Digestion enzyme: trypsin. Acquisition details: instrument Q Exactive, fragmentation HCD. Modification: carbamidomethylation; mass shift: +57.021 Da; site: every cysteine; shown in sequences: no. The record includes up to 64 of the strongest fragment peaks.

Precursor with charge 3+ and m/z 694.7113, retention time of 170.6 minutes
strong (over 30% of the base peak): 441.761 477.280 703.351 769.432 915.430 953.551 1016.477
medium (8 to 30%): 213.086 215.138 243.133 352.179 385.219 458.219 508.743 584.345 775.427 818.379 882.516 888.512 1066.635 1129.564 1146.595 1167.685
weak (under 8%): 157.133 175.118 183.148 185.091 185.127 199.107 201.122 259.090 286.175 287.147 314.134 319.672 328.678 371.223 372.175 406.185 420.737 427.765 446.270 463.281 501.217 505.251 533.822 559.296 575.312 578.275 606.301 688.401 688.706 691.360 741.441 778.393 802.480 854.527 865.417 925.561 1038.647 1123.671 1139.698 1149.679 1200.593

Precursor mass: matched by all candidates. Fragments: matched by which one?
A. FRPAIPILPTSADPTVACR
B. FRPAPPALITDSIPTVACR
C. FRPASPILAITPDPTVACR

The answer is FRPASPILAITPDPTVACR, option C. Matched b and y fragment ions: 8 for A, 7 for B and 25 for C.

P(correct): 99%
Annotated peaks:
- 157.133: int(LA-CO)
- 175.118: y1
- 185.091: int(SP)
- 185.127: int(LA)
- 199.107: int(TP)
- 201.122: int(TV)
- 213.086: int(PD)
- 215.138: int(IT)
- 286.175: int(AIT)
- 287.147: b2-NH3
- 314.134: int(TPD)
- 319.672: b6-H2O++
- 328.678: b6++
- 352.179: y6++
- 385.219: b7++
- 406.185: y3
- 441.761: b8++
- 458.219: y8++
- 477.280: b9++
- 505.251: y4
- 508.743: y9++
- 533.822: b10++
- 559.296: b5
- 584.345: b11++
- 606.301: y5
- 688.706: p-H2O+++
- 703.351: y6
- 741.441: a7
- 769.432: b7
- 818.379: y7
- 882.516: b8
- 915.430: y8
- 925.561: a9
- 953.551: b9
- 1016.477: y9
- 1038.647: a10
- 1066.635: b10
- 1129.564: y10
- 1149.679: b11-H2O
- 1167.685: b11
- 1200.593: y11
Likely co-fragmented peptide: LLHPELVIDDASSLSDTQK (3+), giving y5 578.275, y6 691.360, y7 778.393, b7 802.480, y8 865.417